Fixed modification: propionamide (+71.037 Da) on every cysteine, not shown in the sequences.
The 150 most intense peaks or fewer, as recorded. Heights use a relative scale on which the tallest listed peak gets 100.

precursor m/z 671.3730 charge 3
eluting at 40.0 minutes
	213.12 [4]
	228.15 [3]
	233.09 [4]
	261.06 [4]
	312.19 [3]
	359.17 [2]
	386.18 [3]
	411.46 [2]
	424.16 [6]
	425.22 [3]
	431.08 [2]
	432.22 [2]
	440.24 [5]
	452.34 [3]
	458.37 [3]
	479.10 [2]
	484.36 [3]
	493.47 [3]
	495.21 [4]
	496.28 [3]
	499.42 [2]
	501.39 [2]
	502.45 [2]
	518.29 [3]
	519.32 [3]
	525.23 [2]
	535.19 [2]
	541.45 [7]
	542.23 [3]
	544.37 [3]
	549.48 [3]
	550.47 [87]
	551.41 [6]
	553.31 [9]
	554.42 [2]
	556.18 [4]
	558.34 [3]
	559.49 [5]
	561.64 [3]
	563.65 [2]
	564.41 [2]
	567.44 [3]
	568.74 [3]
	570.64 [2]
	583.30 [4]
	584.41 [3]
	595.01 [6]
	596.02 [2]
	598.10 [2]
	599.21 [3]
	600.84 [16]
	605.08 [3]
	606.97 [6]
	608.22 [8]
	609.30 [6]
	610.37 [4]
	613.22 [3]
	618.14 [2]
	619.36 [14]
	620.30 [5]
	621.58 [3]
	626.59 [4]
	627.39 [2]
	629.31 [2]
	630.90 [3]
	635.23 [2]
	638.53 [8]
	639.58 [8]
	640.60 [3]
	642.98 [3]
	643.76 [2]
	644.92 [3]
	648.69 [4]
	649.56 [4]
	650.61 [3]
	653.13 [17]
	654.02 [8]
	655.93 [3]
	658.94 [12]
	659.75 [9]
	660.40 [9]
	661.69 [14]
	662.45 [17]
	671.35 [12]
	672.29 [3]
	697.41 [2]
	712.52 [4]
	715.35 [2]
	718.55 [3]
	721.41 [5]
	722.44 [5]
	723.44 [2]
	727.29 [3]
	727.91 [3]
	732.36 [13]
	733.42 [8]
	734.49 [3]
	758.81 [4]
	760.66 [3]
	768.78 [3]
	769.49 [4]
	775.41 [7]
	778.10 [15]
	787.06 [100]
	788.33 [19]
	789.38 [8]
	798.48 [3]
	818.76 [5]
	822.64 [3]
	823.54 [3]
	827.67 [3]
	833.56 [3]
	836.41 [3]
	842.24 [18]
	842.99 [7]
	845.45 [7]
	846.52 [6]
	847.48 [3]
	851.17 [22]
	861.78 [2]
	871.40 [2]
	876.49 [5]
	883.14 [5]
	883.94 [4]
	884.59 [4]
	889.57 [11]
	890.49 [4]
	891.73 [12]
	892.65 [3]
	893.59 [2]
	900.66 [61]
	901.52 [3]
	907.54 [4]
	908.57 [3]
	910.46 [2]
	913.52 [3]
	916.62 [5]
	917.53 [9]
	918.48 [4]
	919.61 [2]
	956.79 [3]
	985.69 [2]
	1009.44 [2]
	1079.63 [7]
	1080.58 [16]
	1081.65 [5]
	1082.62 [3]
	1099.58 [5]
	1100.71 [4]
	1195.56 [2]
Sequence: VIVQPEKINDTDTTVLAR (confidence 0.99)
Modifications: none | Chemical formula: C87H150N24O30 | Matched intensity: 31% | Order not shown by the fragments: V1-I2, P5-I8, N9-D10, L16-R18
Fragment assignments:
787.06	y14^2
900.66	y16^2
851.17	y15^2
600.84	y16^3 or y11-H2O^2
778.10	b14^2 or y14-H2O^2
619.36	b11^2
891.73	y16-H2O^2
889.57	b8-H2O
660.40	y6
553.31	y10^2
775.41	y7
876.49	y8
907.54	b8
213.12	b2
312.19	b3
458.37	y4
908.57	b8 iso1
359.17	y3

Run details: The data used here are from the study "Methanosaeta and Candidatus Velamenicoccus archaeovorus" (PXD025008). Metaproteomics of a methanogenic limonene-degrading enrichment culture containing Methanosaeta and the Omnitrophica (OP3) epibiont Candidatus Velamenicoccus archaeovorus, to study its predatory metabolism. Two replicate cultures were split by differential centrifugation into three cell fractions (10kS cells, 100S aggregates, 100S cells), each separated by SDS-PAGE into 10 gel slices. Sample conditions: run type: fraction series; organism: Methanosaeta and Candidatus Velamenicoccus archaeovorus (enrichment culture); material: cells; medium: methanogenic medium with limonene as carbon source; extract: 10 000 S pellet (10kS cells); fraction: gel slice 02. The proteins were cleaved with trypsin. Note that the data were acquired on LTQ Orbitrap Velos with CID fragmentation. Fragments were measured at unit resolution, so match them within 0.5 m/z.